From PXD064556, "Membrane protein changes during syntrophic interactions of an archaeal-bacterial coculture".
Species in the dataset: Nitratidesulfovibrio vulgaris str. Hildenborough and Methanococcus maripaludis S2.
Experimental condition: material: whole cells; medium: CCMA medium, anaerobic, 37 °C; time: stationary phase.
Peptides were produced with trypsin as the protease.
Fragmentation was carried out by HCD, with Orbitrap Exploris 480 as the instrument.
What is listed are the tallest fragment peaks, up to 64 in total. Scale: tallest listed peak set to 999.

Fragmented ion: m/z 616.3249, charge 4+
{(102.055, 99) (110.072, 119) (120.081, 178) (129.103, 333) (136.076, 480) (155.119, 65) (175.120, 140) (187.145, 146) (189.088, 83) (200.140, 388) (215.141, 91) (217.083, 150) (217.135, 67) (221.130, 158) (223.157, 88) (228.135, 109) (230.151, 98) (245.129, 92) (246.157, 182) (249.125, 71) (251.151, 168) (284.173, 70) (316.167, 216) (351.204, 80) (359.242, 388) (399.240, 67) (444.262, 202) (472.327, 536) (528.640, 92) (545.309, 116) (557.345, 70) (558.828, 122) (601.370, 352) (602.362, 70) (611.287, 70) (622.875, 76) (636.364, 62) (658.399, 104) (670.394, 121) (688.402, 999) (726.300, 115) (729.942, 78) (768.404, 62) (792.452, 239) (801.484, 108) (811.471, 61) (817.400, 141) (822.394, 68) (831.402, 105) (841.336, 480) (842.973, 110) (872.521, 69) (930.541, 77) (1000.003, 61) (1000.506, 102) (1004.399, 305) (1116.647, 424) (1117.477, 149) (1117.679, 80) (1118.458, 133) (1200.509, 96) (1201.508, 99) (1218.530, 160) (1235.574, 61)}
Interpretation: HLESGSDDYLTKPFAISELLAR 99%
Modifications: none
Formula: C110H172N28O36
Share of listed intensity explained: 69%
Cleavages seen: 15 of 21
Protein match: DNA-binding response regulator (DVU_2588, Q728L5)
Protein positions: 90-111
Taxon: Nitratidesulfovibrio vulgaris
Fragment assignments: y6+ at 688.402 | y4+ at 472.327 | b8+ at 841.336 | imm. Y at 136.076 | y10+ at 1116.647 | y3+ at 359.242 | y5+ at 601.370 | b9+ at 1004.399 | internal PFA at 316.167 | internal KPFA at 444.262 | y2+ at 246.157 | imm. F at 120.081 | b2+ at 251.151 | b11+ at 1218.530 | internal ES at 217.083 | b10+ at 1117.477 | internal LT-CO at 187.145 | y1+ at 175.120 | y10++ at 558.828 | y6-H2O+ at 670.394 | imm. H at 110.072 | y7+ at 801.484 | b15++ at 831.402 | imm. E at 102.055 | internal TK at 230.151 | internal PF at 245.129 | internal LT at 215.141 | a2+ at 223.157 | internal ES-CO at 189.088 | y13++ at 729.942 | y11++ at 622.875 | b6+ at 611.287 | y8+ at 872.521 | b15-H2O++ at 822.394 | internal PF-CO at 217.135 | y14++ at 811.471